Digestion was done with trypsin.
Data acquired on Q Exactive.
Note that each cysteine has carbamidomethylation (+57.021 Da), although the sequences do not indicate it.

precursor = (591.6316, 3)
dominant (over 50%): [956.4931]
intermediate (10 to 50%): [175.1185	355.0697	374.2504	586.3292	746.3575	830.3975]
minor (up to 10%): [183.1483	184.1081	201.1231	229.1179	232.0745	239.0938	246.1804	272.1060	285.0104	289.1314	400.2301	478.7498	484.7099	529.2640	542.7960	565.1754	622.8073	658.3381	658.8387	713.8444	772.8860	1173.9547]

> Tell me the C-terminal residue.
Arginine, written R.

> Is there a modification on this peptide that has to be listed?
None.

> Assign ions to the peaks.
175.1185 (y1), 201.1231 (a2), 229.1179 (b2), 232.0745 (AC internal), 289.1314 (CK internal), 374.2504 (y3), 478.7498 (y8^2), 529.2640 (b5), 542.7960 (y9^2), 586.3292 (y5), 622.8073 (y10^2), 658.3381 (y11^2), 658.8387 (y11^2 isotope), 713.8444 (y12-NH3^2), 746.3575 (y6), 772.8860 (y13^2), 830.3975 (y14^2), 956.4931 (y8)

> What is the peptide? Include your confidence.
IDTQACKPLCPDKAR (prob. 99%)

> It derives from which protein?
Alpha-2-HS-glycoprotein 1 (ahsg1, A0A1S3KKE9), residues 221 to 235.

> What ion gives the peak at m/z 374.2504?
For m/z 374.2504, the assignment is y3: the last 3 residues (KAR), charge 1+.

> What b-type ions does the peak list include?
b2 and b5.

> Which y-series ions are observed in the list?
y1, y3, y5, y6, y8, y9, y10, y11, y13 and y14.